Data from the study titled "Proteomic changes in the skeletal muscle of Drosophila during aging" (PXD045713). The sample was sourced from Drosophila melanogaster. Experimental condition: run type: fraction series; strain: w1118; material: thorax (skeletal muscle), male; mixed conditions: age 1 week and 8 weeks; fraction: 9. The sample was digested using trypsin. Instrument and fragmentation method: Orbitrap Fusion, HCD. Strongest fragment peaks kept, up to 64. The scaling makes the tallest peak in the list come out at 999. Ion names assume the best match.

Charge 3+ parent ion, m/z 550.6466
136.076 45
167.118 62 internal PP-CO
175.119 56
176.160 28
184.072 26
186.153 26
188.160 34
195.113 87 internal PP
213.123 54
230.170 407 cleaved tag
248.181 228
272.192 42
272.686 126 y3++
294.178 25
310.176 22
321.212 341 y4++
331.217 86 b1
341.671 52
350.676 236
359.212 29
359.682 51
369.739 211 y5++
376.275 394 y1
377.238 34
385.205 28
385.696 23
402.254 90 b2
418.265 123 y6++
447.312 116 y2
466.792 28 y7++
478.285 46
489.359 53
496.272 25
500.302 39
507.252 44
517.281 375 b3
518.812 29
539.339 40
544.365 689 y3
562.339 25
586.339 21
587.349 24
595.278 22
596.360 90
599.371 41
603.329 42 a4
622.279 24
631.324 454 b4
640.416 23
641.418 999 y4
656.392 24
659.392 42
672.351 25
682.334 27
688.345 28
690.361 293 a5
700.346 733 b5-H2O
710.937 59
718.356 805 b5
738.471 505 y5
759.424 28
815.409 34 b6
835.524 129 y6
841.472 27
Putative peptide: (+229.16)-TADNSPPPPPAK(+229.16)
Probability correct: 99%
Modifications: a TMT 6/10/11-plex tag on the N-terminus and a TMT 6/10/11-plex tag on K12
Chemical formula: C68[13C]8H122N16[15N]2O22
Intensity explained: 79%
Bond coverage: 11 of 11
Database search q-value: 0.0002
Stretches of unproven order: none